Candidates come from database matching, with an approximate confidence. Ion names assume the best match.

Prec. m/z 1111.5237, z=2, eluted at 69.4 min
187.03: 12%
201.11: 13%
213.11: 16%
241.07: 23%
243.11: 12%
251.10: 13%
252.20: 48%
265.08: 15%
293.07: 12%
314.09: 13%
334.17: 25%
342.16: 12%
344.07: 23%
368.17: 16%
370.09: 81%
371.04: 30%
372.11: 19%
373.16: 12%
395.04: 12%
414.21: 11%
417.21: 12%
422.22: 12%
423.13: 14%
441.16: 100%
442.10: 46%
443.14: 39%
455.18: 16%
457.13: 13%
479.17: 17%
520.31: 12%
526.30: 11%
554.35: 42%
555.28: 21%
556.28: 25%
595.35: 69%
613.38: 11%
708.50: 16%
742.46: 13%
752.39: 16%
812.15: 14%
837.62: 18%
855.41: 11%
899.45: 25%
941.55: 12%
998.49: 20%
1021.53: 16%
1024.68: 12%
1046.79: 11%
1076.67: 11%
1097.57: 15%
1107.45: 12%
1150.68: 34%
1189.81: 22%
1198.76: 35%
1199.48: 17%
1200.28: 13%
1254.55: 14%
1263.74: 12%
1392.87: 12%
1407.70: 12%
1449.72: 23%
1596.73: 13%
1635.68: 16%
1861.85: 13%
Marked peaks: 252.20 is y2, 595.35 is y5, 708.50 is y6, 1021.53 is y9, 1150.68 is y10, 1263.74 is y11, 1392.87 is y12, 1449.72 is y13, 1596.73 is y14, 293.07 is b2, 422.22 is b3-H2O, 423.13 is b3-NH3, 479.17 is b4-H2O, 1254.55 is b11-H2O, 265.08 is a2
Interpretation: EYFGEFGEIEAIELPMDPK[+8.0142]
ID confidence: high
Mods: a heavy SILAC label on K19
Elemental formula: C96[13C]6H148N18[15N]2O33S
Monoisotopic mass: 2221.0380 Da
Error: -2.3 ppm
Explained intensity: 24%
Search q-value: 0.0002
Taxon: Homo sapiens
Observed mass: 2221.033 Da
Stretches of unproven order: E1-Y2, F3-E5, A11-E13, P15-D17, P18-K19

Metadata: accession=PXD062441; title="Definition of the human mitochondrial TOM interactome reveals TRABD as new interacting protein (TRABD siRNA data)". Taxonomy: Homo sapiens. Sample conditions: strain: HEK293 Flp-In T-REx; material: whole cell lysate; medium: SILAC DMEM high glucose with 10% dialyzed FBS; time: 72 h after siRNA transfection; silac mix: TRABD siRNA versus non-targeting siRNA. Digestion protease: trypsin. MS2 spectra: HCD, acquired on Orbitrap Ascend. Fragment tolerance: 0.5 m/z.